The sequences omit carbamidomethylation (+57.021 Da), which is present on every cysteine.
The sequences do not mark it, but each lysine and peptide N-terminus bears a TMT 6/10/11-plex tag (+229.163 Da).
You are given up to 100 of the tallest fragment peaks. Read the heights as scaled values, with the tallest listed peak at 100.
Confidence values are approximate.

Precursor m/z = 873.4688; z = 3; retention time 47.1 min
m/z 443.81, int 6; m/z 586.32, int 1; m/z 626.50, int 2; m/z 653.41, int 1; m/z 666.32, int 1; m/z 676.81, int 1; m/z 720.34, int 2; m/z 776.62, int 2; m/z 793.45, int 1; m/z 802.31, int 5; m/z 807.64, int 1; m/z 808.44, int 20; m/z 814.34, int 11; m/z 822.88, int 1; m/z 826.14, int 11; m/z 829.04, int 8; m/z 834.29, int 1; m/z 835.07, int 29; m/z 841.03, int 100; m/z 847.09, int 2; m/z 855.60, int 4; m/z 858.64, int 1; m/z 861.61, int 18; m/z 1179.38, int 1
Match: SKQS[Phospho]PISTPTS[Phospho]PGSLRK, 35%; SKQS[Phospho]PIST[Phospho]PTSPGSLRK, 30%; S[Phospho]KQSPISTPTS[Phospho]PGSLRK, 5%
The fragments leave the site open.
Precursor neutral mass: 2617.385 Da
Labelled peaks under the best match: 841.03 precursor-H3PO4+++, 443.81 y6++, 802.31 b3, 776.62 y13-H3PO4++, 626.50 y9++

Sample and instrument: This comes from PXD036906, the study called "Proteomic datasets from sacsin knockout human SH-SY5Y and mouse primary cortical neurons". In terms of species, the sample is from Mus musculus. Proteolysis was carried out with trypsin. The experiment used CID for fragmentation. Fragment m/z values are accurate only to about 0.5.